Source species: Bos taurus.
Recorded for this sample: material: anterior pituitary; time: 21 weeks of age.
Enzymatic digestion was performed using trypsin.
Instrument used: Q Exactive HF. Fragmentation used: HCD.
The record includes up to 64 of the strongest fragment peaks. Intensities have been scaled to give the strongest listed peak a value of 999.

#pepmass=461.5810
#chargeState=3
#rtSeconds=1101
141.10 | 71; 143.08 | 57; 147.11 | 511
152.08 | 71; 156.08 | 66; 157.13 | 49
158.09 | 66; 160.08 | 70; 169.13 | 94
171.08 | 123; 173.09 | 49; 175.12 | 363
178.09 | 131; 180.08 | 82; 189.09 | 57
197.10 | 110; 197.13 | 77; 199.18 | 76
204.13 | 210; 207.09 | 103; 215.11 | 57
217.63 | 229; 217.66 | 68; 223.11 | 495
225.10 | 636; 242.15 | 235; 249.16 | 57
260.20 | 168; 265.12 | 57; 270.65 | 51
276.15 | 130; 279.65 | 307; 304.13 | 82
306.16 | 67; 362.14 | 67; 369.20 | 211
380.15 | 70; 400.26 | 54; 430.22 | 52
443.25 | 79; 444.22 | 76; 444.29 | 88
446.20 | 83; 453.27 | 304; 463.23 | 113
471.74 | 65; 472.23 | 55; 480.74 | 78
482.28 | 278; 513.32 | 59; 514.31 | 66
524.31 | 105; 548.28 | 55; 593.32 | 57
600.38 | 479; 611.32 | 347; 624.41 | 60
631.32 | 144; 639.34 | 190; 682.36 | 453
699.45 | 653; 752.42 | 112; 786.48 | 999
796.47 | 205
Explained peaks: 147.11 = y1, 260.20 = y2, 524.31 = y4, 639.34 = y5, 752.42 = y6, 446.20 = b4, 631.32 = b5, 480.74 = b8++, 471.74 = b8-H2O++, 472.23 = b8-NH3++
First choice: RDSSK[Carbamidomethyl]IDTYLK (about even)
Observed mass: 1381.721 Da